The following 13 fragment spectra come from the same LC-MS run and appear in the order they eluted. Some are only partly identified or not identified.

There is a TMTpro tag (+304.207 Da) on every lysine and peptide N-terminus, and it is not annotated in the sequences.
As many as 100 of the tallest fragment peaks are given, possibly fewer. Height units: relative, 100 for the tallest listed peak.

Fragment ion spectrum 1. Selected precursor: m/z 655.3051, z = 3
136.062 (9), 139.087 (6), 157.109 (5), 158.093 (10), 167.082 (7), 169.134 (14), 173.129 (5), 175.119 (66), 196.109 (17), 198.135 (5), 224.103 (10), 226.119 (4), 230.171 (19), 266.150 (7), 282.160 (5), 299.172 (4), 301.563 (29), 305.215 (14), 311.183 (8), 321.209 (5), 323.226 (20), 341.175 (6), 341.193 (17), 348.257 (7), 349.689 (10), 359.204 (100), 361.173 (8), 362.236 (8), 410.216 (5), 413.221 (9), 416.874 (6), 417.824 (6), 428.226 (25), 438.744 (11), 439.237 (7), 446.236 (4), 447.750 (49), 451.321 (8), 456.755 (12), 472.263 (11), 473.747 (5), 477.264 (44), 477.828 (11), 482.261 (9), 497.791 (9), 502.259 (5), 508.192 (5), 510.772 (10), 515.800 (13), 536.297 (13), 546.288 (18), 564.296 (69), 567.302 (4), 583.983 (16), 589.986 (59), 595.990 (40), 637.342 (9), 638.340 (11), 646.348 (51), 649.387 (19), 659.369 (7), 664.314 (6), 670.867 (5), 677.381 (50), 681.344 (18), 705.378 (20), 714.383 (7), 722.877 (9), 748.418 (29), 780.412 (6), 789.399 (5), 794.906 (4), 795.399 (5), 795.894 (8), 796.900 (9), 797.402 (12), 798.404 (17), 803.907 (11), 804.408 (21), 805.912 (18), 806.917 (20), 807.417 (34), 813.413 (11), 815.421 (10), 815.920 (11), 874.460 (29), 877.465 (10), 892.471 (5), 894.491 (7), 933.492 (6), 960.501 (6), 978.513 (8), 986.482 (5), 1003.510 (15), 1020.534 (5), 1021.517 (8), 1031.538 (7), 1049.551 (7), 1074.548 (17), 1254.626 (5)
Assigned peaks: 175.119 (y1 +R) | 359.204 (y3 +PS) | 362.236 (b1 +G) | 477.264 (b2 +D) | 564.296 (b3 +S) | 677.381 (b4 +L) | 748.418 (b5 +A) | 157.109 (y1-18) | 158.093 (y1-17) | 341.193 (y3-18) | 428.226 (y4-98) | 508.192 (y4-18) | 349.689 (y6-98^2) | 894.491 (y8-98) | 447.750 (y8-98^2) | 546.288 (b3-18) | 659.369 (b4-18) | 874.460 (b7-98) | 670.867 (b11-98^2) | 536.297 (a3) | 649.387 (a4) | 305.215 (cleaved tag)
Proposed peptide: GDSLAGS(+79.97)PVNRS(+79.97)PSR
P(correct): 90%
Lower-ranked matches: GDSLAGS(+79.97)PVNRSPS(+79.97)R, probability 10%
Monoisotopic mass: 1962.8886 Da | Precursor neutral mass: 1962.893 Da | Order not fixed by the main ion series: G6-S12, P13-S14

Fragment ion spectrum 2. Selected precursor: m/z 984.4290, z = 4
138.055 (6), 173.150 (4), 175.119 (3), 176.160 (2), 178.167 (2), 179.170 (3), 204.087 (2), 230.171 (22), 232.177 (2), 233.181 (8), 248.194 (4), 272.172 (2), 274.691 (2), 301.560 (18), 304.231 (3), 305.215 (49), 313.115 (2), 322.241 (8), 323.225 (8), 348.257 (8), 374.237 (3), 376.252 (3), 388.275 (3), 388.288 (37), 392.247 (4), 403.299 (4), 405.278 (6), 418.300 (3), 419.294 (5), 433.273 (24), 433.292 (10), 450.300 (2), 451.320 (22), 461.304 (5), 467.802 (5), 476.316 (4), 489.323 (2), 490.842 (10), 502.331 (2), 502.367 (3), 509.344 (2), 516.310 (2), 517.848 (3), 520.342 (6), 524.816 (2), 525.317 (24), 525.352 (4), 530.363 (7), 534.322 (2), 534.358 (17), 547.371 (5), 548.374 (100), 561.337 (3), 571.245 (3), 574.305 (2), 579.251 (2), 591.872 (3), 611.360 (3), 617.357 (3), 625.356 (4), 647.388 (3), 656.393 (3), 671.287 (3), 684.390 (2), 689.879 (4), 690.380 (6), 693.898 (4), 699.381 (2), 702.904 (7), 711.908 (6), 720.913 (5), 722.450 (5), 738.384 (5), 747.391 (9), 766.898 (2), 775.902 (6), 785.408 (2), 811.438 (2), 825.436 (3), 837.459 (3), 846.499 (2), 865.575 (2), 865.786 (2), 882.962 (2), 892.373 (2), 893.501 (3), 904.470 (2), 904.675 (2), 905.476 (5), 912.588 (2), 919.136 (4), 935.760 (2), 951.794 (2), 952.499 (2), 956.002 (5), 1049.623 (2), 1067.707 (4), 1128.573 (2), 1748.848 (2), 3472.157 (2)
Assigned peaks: nothing assigned
Proposed peptide: no reliable match
Precursor neutral mass: 3933.687 Da

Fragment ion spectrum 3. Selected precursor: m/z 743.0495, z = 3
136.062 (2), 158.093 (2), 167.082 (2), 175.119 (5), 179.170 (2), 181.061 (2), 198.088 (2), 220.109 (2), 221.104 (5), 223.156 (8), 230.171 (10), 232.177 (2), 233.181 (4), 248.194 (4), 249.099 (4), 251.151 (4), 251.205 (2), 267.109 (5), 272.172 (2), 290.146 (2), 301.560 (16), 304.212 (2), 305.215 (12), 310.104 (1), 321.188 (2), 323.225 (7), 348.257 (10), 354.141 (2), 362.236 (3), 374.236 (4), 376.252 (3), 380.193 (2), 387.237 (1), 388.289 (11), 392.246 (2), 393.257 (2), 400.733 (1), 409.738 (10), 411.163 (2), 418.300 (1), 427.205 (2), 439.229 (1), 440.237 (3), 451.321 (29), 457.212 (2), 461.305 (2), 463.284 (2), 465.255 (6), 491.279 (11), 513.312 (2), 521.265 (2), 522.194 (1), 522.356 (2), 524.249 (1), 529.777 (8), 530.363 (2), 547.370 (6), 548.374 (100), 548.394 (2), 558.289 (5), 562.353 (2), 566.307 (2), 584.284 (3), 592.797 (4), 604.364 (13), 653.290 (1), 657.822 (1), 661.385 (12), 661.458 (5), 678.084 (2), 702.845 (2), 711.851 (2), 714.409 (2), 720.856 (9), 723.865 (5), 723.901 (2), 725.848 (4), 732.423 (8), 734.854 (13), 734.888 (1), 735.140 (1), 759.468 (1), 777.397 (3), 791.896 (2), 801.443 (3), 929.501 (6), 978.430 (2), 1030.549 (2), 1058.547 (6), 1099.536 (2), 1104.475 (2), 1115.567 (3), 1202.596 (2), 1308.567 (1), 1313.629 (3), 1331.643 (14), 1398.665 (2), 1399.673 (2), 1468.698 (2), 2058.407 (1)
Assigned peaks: 451.321 (y1 +K) | 548.374 (y2 +P) | 661.458 (y3 +I) | 362.236 (b1 +G) | 491.279 (b2 +E) | 604.364 (b3 +L) | 661.385 (b4 +G) | 732.423 (b5 +A) | 530.363 (y2-18) | 734.888 (y11-98^2) | 714.409 (b5-18) | 801.443 (b6-98) | 929.501 (b7-98) | 1058.547 (b8-98) | 1115.567 (b9-98) | 1202.596 (b10-98) | 1331.643 (b11-98) | 1468.698 (b12-98) | 734.854 (b12-98^2) | 463.284 (a2) | 223.156 (int HI-28) | 249.099 (int EH-18) | 251.151 (int HI) | 267.109 (int EH) | 354.141 (int SEH) | 380.193 (int EHI) | 411.163 (int GSEH) | 305.215 (cleaved tag)
Proposed peptide: GELGAS(+79.97)QEGSEHIPK
P(correct): 99%
Lower-ranked matches: none in contention
Monoisotopic mass: 2226.1179 Da | Precursor neutral mass: 2226.127 Da | Order not fixed by the main ion series: S6-H12

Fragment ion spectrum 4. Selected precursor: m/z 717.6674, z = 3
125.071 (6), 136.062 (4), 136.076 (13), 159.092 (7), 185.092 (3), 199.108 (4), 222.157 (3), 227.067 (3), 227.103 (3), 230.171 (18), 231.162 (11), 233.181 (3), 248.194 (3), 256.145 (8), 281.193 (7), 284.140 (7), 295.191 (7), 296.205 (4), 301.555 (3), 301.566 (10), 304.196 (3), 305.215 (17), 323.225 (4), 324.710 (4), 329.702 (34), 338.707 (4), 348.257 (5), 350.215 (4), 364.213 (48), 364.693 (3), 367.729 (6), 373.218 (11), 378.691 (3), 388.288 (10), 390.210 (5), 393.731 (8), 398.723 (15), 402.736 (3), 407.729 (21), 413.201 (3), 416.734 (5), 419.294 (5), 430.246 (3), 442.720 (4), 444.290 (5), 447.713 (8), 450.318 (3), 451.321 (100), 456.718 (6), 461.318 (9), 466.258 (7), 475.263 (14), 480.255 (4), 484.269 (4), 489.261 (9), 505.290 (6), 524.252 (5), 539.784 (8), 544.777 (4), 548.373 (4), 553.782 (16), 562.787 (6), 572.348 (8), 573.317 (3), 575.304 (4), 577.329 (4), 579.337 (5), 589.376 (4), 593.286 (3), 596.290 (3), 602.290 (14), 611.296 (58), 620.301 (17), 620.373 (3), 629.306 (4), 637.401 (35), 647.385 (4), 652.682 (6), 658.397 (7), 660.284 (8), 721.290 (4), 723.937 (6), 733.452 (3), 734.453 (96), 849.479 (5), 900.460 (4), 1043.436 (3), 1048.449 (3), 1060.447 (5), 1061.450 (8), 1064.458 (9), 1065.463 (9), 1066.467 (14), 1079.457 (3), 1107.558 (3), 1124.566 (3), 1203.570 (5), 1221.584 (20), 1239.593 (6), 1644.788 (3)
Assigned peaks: 451.321 (y1 +K) | 637.401 (y2 +W) | 734.453 (y3 +P) | 367.729 (y3^2) | 849.479 (y4 +D) | 461.318 (b1 +R) | 231.162 (b1^2) | 589.376 (b2 +Q) | 295.191 (b2^2) | 378.691 (b3^2 +S(+79.97)) | 620.373 (y2-17) | 416.734 (y4-17^2) | 1124.566 (y6-17) | 562.787 (y6-17^2) | 572.348 (b2-17) | 658.397 (b3-98) | 329.702 (b3-98^2) | 373.218 (b4-98^2) | 413.201 (b4-18^2) | 456.718 (b5-98^2) | 660.284 (b8-98^2) | 256.145 (int PW-28) | 284.140 (int PW) | 136.076 (immonium Y) | 159.092 (immonium W) | 305.215 (cleaved tag)
Proposed peptide: RQS(+79.97)SS(+79.97)YEDPWK
P(correct): 35%
Lower-ranked matches: RQS(+79.97)SSY(+79.97)EDPWK, probability 35%; RQS(+79.97)S(+79.97)SYEDPWK, probability 25%
Precursor neutral mass: 2149.980 Da

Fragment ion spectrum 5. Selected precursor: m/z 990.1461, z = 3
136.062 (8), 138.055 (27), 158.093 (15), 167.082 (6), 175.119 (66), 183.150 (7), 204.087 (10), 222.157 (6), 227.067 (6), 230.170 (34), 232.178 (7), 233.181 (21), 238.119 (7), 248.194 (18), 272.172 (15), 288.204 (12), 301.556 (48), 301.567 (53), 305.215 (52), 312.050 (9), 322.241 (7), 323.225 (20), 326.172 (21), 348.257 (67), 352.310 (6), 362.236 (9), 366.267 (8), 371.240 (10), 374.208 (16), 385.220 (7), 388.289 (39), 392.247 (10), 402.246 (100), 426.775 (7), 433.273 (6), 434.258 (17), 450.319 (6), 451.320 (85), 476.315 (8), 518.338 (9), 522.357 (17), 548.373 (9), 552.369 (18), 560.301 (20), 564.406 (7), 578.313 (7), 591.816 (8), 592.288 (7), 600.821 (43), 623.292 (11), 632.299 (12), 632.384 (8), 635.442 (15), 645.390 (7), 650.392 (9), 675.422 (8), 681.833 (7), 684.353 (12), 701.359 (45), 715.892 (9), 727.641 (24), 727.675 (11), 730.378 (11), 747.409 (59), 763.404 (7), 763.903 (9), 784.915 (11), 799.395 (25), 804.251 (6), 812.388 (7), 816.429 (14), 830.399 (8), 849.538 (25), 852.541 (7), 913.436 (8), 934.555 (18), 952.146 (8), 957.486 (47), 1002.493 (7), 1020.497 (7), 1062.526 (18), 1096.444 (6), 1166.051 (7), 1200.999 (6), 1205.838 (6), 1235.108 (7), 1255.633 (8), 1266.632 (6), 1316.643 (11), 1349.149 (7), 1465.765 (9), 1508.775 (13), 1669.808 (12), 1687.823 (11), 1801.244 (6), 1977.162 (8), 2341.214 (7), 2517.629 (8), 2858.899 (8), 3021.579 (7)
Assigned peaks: nothing assigned
Proposed peptide: unidentified
Precursor neutral mass: 2967.416 Da

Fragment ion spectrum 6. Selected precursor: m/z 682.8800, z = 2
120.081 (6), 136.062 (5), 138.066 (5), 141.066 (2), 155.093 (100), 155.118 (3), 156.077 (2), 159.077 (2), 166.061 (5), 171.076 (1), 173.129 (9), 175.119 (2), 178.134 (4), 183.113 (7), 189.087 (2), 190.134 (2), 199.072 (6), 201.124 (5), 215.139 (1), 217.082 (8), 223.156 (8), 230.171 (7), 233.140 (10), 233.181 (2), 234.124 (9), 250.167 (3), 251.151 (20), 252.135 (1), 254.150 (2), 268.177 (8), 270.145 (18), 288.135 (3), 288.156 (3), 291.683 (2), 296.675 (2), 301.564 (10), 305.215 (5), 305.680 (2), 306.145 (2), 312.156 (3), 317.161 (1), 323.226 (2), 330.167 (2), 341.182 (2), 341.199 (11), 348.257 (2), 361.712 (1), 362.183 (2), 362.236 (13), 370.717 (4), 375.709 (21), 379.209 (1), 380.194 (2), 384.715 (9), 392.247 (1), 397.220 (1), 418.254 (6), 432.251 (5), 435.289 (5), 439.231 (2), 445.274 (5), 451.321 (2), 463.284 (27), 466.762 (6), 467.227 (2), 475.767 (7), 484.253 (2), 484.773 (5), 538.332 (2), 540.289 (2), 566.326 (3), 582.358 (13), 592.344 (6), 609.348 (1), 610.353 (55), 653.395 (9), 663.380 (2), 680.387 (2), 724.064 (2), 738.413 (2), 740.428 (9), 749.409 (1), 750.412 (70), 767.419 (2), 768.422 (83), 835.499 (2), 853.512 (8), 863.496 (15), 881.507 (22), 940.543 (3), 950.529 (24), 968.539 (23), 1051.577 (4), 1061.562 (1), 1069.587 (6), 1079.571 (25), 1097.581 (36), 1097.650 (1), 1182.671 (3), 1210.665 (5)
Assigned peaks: 175.119 (y1 +R) | 362.236 (b1 +G) | 463.284 (b2 +T) | 610.353 (b3 +F) | 445.274 (b2-18) | 592.344 (b3-18) | 435.289 (a2) | 582.358 (a3) | 120.081 (immonium F) | 305.215 (cleaved tag)
Proposed peptide: GTFPEPSGLR
P(correct): 40%
Lower-ranked matches: none in contention
Precursor neutral mass: 1363.745 Da

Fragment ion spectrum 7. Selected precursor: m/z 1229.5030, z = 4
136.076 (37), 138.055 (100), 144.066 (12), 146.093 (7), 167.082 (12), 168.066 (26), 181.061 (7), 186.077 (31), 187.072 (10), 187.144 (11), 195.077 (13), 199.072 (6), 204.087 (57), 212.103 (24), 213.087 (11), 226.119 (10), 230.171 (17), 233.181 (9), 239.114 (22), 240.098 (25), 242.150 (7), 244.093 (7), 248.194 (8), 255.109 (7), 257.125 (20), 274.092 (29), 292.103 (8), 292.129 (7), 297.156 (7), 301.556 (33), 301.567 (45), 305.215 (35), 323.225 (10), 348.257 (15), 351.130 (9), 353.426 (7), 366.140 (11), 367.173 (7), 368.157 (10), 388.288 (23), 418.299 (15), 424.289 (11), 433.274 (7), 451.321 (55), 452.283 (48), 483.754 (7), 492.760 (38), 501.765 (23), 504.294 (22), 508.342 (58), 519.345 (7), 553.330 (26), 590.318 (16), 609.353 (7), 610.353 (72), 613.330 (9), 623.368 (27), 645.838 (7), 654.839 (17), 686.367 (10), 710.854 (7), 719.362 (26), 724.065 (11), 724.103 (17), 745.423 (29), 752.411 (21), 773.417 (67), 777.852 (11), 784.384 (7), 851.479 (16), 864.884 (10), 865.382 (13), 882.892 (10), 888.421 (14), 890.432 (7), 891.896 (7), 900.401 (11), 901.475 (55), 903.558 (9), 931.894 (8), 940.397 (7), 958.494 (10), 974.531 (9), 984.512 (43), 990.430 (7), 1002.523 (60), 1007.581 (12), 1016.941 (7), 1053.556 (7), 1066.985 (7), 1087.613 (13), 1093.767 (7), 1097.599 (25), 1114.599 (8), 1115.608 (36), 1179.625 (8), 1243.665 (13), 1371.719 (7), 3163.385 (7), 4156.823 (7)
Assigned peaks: nothing assigned
Proposed peptide: none found
Precursor neutral mass: 4913.983 Da

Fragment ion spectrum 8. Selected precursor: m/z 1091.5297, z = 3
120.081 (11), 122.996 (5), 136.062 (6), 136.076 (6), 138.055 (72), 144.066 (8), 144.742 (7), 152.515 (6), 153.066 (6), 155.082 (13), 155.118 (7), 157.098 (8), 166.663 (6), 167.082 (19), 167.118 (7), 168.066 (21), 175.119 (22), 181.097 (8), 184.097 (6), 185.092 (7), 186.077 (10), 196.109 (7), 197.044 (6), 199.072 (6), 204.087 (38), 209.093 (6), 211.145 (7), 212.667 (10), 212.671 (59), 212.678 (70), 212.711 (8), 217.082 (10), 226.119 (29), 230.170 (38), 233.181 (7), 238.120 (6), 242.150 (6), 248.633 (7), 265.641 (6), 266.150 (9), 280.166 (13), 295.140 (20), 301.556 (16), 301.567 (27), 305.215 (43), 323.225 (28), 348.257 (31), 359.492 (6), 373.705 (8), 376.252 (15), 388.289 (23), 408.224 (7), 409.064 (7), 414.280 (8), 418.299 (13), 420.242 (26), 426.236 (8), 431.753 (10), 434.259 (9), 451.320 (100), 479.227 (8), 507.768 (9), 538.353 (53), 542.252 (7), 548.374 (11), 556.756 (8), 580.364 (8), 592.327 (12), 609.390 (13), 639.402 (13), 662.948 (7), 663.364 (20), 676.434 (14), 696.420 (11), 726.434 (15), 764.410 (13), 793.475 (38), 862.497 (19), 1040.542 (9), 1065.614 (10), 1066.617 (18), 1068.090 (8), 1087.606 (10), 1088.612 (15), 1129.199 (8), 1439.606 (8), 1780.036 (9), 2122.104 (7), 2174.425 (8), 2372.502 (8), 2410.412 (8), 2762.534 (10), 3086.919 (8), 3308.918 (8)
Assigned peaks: nothing assigned
Proposed peptide: no peptide assigned
Precursor neutral mass: 3271.567 Da

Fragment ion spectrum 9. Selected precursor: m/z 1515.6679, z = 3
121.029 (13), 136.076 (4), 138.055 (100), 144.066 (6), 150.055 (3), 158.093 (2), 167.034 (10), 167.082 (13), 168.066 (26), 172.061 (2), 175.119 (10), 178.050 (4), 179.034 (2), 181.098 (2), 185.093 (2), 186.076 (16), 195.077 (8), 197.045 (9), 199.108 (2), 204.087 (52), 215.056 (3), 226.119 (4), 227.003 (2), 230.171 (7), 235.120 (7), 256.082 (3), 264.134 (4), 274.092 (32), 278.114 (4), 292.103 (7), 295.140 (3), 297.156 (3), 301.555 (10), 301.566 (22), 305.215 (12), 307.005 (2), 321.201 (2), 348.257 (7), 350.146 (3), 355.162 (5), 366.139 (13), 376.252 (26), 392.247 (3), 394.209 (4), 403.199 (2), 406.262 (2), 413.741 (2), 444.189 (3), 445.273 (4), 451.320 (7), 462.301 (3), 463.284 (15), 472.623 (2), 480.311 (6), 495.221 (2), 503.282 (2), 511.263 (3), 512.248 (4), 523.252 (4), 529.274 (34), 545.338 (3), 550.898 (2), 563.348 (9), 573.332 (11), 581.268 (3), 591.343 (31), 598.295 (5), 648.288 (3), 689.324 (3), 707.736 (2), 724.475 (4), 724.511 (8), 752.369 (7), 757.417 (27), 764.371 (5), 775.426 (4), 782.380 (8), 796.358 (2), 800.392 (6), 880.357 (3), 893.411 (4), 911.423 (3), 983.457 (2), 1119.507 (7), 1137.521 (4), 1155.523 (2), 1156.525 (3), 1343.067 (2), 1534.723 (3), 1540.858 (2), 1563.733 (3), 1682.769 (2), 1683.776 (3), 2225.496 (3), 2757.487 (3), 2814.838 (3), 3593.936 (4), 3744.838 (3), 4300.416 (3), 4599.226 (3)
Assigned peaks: nothing assigned
Proposed peptide: no confident match
Precursor neutral mass: 4543.982 Da

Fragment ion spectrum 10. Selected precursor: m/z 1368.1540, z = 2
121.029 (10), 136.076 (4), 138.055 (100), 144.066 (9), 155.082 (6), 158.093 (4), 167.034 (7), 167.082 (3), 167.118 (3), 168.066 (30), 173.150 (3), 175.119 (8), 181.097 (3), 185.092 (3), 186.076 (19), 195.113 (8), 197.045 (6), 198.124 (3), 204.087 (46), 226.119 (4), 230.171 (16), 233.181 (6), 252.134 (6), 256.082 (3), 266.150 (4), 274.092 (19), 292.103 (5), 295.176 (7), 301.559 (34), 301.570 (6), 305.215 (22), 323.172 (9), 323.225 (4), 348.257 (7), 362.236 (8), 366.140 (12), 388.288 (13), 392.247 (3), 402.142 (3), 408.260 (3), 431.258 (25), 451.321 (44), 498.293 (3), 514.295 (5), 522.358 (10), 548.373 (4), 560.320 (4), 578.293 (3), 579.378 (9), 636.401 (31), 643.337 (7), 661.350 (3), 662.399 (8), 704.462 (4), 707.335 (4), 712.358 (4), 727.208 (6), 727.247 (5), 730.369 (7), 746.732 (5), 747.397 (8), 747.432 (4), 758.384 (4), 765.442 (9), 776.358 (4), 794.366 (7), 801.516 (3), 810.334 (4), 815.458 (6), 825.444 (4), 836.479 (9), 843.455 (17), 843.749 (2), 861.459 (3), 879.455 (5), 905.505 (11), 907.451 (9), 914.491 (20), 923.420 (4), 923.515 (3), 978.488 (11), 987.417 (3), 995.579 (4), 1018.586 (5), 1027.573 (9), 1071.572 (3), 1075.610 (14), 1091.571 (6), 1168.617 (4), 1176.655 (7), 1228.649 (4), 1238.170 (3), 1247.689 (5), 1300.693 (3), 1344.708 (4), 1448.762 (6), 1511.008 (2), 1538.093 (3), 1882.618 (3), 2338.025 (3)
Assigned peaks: 451.321 (y1 +K) | 522.358 (y2 +A) | 579.378 (y3 +G) | 636.401 (y4 +G) | 765.442 (y5 +E) | 836.479 (y6 +A) | 362.236 (b1 +G) | 747.432 (y5-18) | 905.505 (y7-98) | 1018.586 (y8-98) | 1075.610 (y9-98) | 1176.655 (y10-98) | 1247.689 (y11-98) | 1448.762 (y13-98) | 431.258 (b2-98) | 578.293 (b3-98) | 707.335 (b4-98) | 794.366 (b5-98) | 907.451 (b6-98) | 987.417 (b6-18) | 978.488 (b7-98) | 1091.571 (b8-98) | 305.215 (cleaved tag)
Proposed peptide: GS(+79.97)M(+15.99)ESLALSNATGLS(+79.97)AEGGAK
P(correct): 98%
Lower-ranked matches: none in contention
Monoisotopic mass: 2734.2783 Da | Precursor neutral mass: 2734.293 Da | Order not fixed by the main ion series: S2-S15

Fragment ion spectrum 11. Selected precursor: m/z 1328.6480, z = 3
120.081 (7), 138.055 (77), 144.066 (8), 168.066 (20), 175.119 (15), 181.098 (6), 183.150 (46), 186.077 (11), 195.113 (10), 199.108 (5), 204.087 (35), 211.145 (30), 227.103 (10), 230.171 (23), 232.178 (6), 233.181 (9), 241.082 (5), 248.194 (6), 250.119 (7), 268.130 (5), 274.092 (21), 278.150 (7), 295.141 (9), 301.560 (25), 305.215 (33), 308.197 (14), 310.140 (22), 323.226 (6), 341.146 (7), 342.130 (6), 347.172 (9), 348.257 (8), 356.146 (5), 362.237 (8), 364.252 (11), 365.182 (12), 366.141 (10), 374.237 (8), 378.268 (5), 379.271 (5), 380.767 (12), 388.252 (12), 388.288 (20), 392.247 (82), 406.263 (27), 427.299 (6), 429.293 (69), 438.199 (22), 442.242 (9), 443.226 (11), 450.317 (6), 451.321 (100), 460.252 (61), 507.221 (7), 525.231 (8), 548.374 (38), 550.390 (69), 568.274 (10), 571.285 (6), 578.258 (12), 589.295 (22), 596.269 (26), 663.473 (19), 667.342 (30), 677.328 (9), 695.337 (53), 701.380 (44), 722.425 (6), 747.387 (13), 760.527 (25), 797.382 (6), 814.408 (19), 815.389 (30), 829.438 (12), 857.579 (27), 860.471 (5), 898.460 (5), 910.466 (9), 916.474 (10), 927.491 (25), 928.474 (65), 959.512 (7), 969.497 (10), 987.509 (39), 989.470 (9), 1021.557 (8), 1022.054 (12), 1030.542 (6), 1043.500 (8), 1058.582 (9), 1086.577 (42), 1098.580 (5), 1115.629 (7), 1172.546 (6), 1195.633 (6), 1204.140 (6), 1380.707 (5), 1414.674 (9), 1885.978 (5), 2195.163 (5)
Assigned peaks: nothing assigned
Proposed peptide: not identified
Precursor neutral mass: 3982.922 Da

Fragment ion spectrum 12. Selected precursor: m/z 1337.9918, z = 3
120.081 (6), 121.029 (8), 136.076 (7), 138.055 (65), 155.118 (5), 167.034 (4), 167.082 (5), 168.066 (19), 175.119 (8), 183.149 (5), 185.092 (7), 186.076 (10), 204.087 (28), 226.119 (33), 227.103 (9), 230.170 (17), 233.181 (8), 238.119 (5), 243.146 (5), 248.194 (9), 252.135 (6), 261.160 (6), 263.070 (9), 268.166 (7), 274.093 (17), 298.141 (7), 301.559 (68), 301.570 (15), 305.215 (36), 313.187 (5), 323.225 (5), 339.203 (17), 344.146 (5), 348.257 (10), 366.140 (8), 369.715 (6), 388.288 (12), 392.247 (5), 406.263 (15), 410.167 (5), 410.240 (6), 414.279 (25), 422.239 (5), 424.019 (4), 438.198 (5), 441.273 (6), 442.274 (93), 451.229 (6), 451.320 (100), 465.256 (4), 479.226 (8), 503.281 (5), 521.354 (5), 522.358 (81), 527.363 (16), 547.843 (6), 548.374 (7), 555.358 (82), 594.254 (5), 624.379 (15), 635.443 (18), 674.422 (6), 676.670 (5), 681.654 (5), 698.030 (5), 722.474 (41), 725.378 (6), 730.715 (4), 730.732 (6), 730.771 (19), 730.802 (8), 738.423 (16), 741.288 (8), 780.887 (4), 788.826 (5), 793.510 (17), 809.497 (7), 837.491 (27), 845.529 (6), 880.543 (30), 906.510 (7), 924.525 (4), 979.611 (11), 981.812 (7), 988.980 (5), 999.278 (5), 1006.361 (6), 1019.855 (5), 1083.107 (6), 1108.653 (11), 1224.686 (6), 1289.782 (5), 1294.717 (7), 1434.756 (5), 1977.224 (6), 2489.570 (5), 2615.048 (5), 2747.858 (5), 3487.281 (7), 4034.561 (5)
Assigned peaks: 451.320 (y1 +K) | 522.358 (y2 +A) | 635.443 (y3 +L) | 722.474 (y4 +S) | 793.510 (y5 +A) | 880.543 (y6 +S) | 979.611 (y7 +V) | 1108.653 (y8 +E) | 1294.717 (y10 +AD) | 442.274 (b1 +H) | 555.358 (b2 +L) | 624.379 (b3-98) | 738.423 (b4-98) | 369.715 (b4-98^2) | 837.491 (b5-98) | 924.525 (b6-98) | 414.279 (a1) | 527.363 (a2) | 226.119 (int PQ) | 313.187 (int QLA) | 339.203 (int PQL) | 344.146 (int DEV) | 410.240 (int PQLA) | 305.215 (cleaved tag)
Proposed peptide: HLS(+79.97)NVSSTGSIDMVDS(+79.97)PQLATLADEVSASLAK
P(correct): 50%
Lower-ranked matches: HLS(+79.97)NVSSTGS(+79.97)IDMVDSPQLATLADEVSASLAK, probability 10%; HLS(+79.97)NVSS(+79.97)TGSIDMVDSPQLATLADEVSASLAK, probability 10%; HLS(+79.97)NVSST(+79.97)GSIDMVDSPQLATLADEVSASLAK, probability 5%
Precursor neutral mass: 4010.954 Da

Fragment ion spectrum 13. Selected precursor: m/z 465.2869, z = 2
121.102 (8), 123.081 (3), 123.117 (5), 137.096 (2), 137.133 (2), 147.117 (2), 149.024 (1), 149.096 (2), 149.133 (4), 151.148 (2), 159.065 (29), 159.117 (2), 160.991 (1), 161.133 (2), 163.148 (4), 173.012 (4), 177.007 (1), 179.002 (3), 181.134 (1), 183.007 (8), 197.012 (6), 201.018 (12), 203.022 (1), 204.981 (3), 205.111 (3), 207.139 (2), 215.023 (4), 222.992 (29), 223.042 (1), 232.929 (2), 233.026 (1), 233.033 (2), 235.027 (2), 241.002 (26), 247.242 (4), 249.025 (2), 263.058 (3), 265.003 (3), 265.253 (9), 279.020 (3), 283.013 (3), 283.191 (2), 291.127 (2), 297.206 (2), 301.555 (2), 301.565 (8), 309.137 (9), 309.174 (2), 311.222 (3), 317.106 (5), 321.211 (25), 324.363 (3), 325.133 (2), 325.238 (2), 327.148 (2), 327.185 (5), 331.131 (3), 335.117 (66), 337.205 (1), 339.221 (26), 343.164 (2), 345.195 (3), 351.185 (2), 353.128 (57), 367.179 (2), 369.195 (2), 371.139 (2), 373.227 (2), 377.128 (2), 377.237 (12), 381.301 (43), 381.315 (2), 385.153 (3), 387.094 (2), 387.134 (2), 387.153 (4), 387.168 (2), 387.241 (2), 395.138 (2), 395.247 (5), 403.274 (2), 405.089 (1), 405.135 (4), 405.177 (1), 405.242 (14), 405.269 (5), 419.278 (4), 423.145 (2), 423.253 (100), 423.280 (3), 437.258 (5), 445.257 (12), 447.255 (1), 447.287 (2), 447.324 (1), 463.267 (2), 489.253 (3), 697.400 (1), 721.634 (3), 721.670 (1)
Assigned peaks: nothing assigned
Proposed peptide: unknown
Precursor neutral mass: 928.559 Da

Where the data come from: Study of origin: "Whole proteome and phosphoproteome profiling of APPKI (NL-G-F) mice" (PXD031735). The origin of the sample is Mus musculus. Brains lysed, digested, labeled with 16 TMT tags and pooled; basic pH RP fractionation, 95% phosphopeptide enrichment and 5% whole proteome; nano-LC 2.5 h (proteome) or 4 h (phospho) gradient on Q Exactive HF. Experimental condition: material: brain. Enzymatic digestion was performed using trypsin. Data were collected with HCD fragmentation on Q Exactive HF.